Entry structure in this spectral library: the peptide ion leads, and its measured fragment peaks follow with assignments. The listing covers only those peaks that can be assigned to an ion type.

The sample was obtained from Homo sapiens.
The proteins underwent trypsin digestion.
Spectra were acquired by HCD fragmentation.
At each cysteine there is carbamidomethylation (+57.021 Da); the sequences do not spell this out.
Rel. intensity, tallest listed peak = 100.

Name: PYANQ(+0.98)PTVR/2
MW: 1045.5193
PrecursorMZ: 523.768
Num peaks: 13
201.123 2 int TV
233.128 60 a2
261.123 24 b2
332.160 4 b3
375.234 2 y3
446.203 3 b4
455.258 4 y4-NH3
472.287 35 y4
601.329 11 y5
715.373 29 y6
769.380 2 y7-NH3
786.410 100 y7
949.470 54 y8
Certainty: very strong

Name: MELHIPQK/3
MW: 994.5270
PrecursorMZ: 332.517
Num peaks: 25
110.072 51 H immonium
129.102 26 y1-H2O
130.086 13 y1-NH3
147.113 13 y1
186.616 8 y3++
233.095 8 a2
257.161 12 y2-H2O
258.144 24 y2-NH3
261.090 7 b2
275.170 11 y2
311.687 29 y5++
354.212 5 y3-H2O
355.195 2 y3-NH3
362.182 46 int ELH-H2O
364.235 9 int LHI
368.229 5 y6++
372.224 100 y3
380.192 31 int ELH
423.744 11 y7-H2O++
476.263 5 int HIPQ
483.238 14 a4
485.308 18 y4
493.276 8 int ELHI
511.231 10 b4
622.367 2 y5
Certainty: very strong

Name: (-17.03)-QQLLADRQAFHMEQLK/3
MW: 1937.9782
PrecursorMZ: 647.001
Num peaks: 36
101.071 29 Q immonium
102.055 13 E immonium
110.072 93 H immonium
120.081 69 F immonium
129.102 85 y1-H2O
130.086 44 y1-NH3
147.113 47 y1
212.103 24 a2
223.072 9 b2-NH3
240.098 100 b2
258.108 11 int EQ
260.197 18 y2
269.105 10 int HM
325.187 27 a3
353.182 64 b3
371.229 13 y3-NH3
388.255 9 y3
389.148 16 int MEQ
393.202 15 y6++
466.268 11 b4
471.231 9 int ADRQ
517.299 18 y4
526.207 10 int HMEQ
644.335 14 y10++
737.365 33 y12++
776.373 16 b13++
776.881 20 b13++ isotope
785.395 32 y6
793.908 19 y13++
840.401 11 b14++
850.456 12 y14++
936.491 9 b8
979.532 9 a9
1007.527 17 b9
1126.607 12 a10
1154.595 34 b10
Certainty: very strong

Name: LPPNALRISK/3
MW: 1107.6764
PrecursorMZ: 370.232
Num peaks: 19
129.102 20 y1-H2O
130.086 22 y1-NH3
147.113 37 y1
183.149 66 a2
184.108 16 int PN-CO
211.144 24 b2
212.103 36 int PN
234.145 11 y2
283.140 10 int PNA
332.537 8 y9+++
332.874 8 y9+++ isotope
441.269 9 y8-NH3++
449.777 100 y8++
498.302 51 y9++
503.334 11 y4
616.422 19 y5
687.449 50 y6
801.495 94 y7
898.551 47 y8
Certainty: very strong